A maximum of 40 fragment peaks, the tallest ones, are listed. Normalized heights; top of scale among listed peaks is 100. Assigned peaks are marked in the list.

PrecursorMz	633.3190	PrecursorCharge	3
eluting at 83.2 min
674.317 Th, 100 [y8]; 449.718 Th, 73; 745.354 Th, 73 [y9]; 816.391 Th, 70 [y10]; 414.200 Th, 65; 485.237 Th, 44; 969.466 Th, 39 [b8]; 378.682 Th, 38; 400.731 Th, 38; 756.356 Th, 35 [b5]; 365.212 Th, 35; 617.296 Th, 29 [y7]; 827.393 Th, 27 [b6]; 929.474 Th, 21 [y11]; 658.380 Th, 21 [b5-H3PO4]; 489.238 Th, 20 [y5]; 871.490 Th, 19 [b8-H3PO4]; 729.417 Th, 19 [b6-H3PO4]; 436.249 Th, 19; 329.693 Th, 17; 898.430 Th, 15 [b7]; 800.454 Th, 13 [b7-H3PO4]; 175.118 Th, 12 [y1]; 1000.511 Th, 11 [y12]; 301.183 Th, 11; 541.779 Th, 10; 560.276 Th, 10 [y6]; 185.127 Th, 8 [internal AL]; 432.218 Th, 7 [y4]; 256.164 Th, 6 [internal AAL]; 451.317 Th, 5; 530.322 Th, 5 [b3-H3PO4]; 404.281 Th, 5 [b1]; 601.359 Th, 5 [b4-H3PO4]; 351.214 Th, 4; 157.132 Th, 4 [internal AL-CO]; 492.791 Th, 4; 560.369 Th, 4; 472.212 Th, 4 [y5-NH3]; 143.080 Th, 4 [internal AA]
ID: [TMTpro]-VGS[Phospho]AGAAALAAGGAGGAER
Chance of being right: 95%
Modifications: a TMTpro tag on the N-terminus and phosphorylation on S3; Calculated monoisotopic mass: 1896.9379 Da; Share of listed intensity explained: 61%; Observed mass: 1896.935 Da; Residues whose order the peaks leave open: G2-G5, G16-E18

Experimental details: Recorded for this sample: fraction: 7. Protease used: trypsin. How were the ions fragmented? By HCD.